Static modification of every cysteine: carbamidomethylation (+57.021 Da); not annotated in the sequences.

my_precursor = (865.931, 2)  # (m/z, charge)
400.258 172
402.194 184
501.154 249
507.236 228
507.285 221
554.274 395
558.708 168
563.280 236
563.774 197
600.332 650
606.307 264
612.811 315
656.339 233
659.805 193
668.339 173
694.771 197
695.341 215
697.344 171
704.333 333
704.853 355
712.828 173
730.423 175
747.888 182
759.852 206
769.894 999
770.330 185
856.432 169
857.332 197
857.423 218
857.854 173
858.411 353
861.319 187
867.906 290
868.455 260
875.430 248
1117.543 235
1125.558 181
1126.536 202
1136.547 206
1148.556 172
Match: ASVHSVSAEGTVVSNLSS
Match confidence: 0.60
Observed mass: 1729.847 Da
Assignments:
400.258 172 unknown
402.194 184 y4-H2O
501.154 249 unknown
507.236 228 y5
507.285 221 unknown
554.274 395 b12-H2O²⁺
558.708 168 unknown
563.280 236 b12²⁺
563.774 197 unknown
600.332 650 unknown
606.307 264 y6
612.811 315 b13²⁺
656.339 233 b14²⁺
659.805 193 unknown
668.339 173 b7
694.771 197 unknown
695.341 215 unknown
697.344 171 unknown
704.333 333 b15-H2O²⁺
704.853 355 b15-NH3²⁺
712.828 173 unknown
730.423 175 unknown
747.888 182 unknown
759.852 206 unknown
769.894 999 b16²⁺
770.330 185 unknown
856.432 169 unknown
857.332 197 unknown
857.423 218 parent-NH3²⁺
857.854 173 unknown
858.411 353 unknown
861.319 187 unknown
867.906 290 unknown
868.455 260 unknown
875.430 248 unknown
1117.543 235 unknown
1125.558 181 b12
1126.536 202 unknown
1136.547 206 unknown
1148.556 172 unknown

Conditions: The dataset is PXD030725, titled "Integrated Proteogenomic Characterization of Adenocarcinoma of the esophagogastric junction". Taxonomy: Homo sapiens. Sample conditions: material: esophagogastric junction tissue. Proteolysis was carried out with trypsin. Instrument of acquisition: autoflex.